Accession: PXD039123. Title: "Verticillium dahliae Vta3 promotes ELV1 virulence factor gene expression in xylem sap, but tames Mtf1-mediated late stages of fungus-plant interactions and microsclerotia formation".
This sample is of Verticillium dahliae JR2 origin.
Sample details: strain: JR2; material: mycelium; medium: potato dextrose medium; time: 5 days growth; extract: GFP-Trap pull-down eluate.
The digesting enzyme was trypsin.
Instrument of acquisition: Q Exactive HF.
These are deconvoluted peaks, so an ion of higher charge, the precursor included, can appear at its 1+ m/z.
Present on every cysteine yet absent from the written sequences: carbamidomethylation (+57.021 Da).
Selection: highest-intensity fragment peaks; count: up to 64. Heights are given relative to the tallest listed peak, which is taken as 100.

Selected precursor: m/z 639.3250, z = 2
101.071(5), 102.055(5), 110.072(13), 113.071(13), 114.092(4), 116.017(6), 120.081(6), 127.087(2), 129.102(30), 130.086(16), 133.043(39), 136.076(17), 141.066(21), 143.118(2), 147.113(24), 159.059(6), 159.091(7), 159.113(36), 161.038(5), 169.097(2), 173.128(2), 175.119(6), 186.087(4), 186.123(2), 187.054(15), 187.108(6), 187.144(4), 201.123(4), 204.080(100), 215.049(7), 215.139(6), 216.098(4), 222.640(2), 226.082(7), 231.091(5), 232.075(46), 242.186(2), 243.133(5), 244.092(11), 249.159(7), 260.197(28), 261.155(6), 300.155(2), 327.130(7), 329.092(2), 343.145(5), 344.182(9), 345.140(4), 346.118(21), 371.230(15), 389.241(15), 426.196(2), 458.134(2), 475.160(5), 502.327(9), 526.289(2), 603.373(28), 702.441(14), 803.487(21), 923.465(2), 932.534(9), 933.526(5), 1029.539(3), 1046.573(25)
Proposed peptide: CANETVTIELK, 0.99
Explained intensity: 70%
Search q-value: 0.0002
Organism: Verticillium dahliae
Observed mass: 1276.635 Da
Marked peaks:
147.113  y1
260.197  y2
389.241  y3
502.327  y4
603.373  y5
702.441  y6
803.487  y7
932.534  y8
1046.573  y9
232.075  b2
346.118  b3
475.160  b4
129.102  y1-H2O
130.086  y1-NH3
242.186  y2-H2O
371.230  y3-H2O
1029.539  y9-NH3
329.092  b3-NH3
458.134  b4-NH3
133.043  a1
204.080  a2
173.128  internal TV-CO
186.087  internal AN
187.144  internal TI-CO
201.123  internal TV
215.139  internal TI
216.098  internal NE-CO
226.082  internal NE-H2O
243.133  internal IE
244.092  internal NE
327.130  internal NET-H2O
344.182  internal TIE
345.140  internal NET
102.055  imm. E